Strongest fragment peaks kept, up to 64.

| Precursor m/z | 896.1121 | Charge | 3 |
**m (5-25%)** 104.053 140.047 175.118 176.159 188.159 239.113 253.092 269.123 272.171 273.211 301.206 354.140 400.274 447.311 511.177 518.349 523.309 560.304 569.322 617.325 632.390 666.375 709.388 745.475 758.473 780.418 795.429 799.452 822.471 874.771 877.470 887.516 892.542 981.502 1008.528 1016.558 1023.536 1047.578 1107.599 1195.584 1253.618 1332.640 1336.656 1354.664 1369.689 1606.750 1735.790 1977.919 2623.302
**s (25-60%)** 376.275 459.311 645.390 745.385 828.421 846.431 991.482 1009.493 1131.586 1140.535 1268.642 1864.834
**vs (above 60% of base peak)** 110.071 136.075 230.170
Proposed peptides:
1) (+229.16)-AVC(+57.02)GQTYMLTHDEELWM(+15.99)K(+229.16) [0.99]
Molecular formula: C112[13C]8H186N26[15N]2O35S3 | Explained intensity: 80% | Cleavages seen: 17 of 17 | Order taken from the database: none
Peaks accounted for:
m/z 110.071: Imm-H
m/z 230.170: intact tag
m/z 136.075: Imm-Y
m/z 846.431: b6
m/z 376.275: y1
m/z 828.421: b6-H2O
m/z 459.311: y2-CH4SO
m/z 645.390: y3-CH4SO
m/z 1140.535: b8
m/z 1009.493: b7
m/z 991.482: b7-H2O
m/z 745.385: b5
m/z 1131.586: y7-CH4SO
m/z 1268.642: y8-CH4SO
m/z 1864.834: b14
m/z 758.473: y4-CH4SO
m/z 1253.618: b9
m/z 253.092: HD internal
m/z 1606.750: b12
m/z 400.274: b2
m/z 104.053: Imm-M
m/z 1354.664: b10
m/z 301.206: b1
m/z 1016.558: y6-CH4SO
m/z 523.309: y2
m/z 709.388: y3
m/z 1735.790: b13
m/z 887.516: y5-CH4SO
m/z 560.304: b3
m/z 239.113: TH internal
m/z 273.211: a1
m/z 1332.640: y8
m/z 354.140: THD internal
m/z 1369.689: y9-CH4SO
m/z 511.177: HDEE internal
m/z 874.771: prec-CH4SO^3+
m/z 1977.919: b15
m/z 1195.584: y7
m/z 822.471: y4
m/z 1336.656: b10-H2O
m/z 981.502: a7
m/z 617.325: b4

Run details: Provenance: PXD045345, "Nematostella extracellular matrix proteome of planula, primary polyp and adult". Taxon: Nematostella vectensis. Sample details: material: decellularized mesoglea (extracellular matrix). The sample was digested using trypsin. For these measurements the instrument was Q Exactive.